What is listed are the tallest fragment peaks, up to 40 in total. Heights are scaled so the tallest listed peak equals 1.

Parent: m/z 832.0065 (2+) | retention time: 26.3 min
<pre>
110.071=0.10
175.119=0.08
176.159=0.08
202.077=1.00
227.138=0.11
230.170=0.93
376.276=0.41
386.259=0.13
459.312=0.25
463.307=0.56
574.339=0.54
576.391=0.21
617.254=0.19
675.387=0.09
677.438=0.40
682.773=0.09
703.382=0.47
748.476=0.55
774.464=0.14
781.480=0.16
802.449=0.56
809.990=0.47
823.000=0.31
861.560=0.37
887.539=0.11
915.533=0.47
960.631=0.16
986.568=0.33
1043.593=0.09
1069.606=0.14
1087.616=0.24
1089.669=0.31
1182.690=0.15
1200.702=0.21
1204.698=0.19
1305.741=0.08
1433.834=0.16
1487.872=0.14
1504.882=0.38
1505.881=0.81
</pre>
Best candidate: TK[TMT6plex]DEVIATISK[TMT6plex]
ID confidence: 99%
Elemental formula: C68[13C]8H133N15[15N]2O23; Calculated monoisotopic mass: 1661.9969 Da; Precursor mass error: +0.9 ppm; Share of listed intensity explained: 67%; Protein: TolC family protein (EU348_02915, A0A411DII2); Observed mass: 1661.998 Da
Peak annotations: 230.170 is cleaved tag, 376.276 is y1, 459.312 is b2, 463.307 is y2, 574.339 is b3, 576.391 is y3, 675.387 is a4, 677.438 is y4, 703.382 is b4, 748.476 is y5, 781.480 is y10^2, 802.449 is b5, 823.000 is parent-H2O^2, 861.560 is y6, 887.539 is a6, 915.533 is b6, 960.631 is y7, 986.568 is b7, 1069.606 is b8-H2O, 1087.616 is b8, 1089.669 is y8, 1182.690 is b9-H2O, 1200.702 is b9, 1204.698 is y9

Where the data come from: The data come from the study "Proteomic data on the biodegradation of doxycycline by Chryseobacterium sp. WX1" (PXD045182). The specimen is from Chryseobacterium sp. P567. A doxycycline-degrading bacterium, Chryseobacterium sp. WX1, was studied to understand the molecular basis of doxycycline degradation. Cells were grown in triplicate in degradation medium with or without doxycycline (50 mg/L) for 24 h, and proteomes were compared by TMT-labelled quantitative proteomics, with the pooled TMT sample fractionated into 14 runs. Experimental condition: strain: WX1; material: cells; time: 24 h; medium: doxycycline degradation medium. Digestion was done with trypsin. The mass spectrometer used was Orbitrap Exploris 480, with HCD as the fragmentation method.